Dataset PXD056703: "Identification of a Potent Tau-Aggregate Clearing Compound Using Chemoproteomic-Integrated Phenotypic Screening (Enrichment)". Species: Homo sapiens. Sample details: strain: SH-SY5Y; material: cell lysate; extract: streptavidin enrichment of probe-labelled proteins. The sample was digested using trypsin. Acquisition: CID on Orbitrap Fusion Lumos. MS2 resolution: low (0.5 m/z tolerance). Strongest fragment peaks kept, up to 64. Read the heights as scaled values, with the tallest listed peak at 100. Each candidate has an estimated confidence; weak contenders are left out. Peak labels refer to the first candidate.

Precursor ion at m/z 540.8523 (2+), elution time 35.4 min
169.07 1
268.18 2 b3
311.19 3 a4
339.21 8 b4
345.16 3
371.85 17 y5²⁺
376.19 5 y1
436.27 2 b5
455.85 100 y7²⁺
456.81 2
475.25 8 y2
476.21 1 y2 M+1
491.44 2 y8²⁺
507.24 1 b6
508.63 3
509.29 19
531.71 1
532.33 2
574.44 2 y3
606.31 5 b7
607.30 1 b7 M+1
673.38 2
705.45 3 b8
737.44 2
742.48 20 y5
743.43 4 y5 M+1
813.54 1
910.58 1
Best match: VAPAPAVVK(+229.16) (0.99)
Chemical formula: C48[13C]4H90N11[15N]O12 | Theoretical neutral mass: 1079.6906 Da | Precursor mass error: -0.5 ppm | Intensity explained: 83% | Cleavages seen: 8 of 8 | Protein match: Large ribosomal subunit protein eL8 (RPL7A, P62424) | Taxon: Homo sapiens | Neutral mass: 1079.690 Da | Order not shown by the fragments: none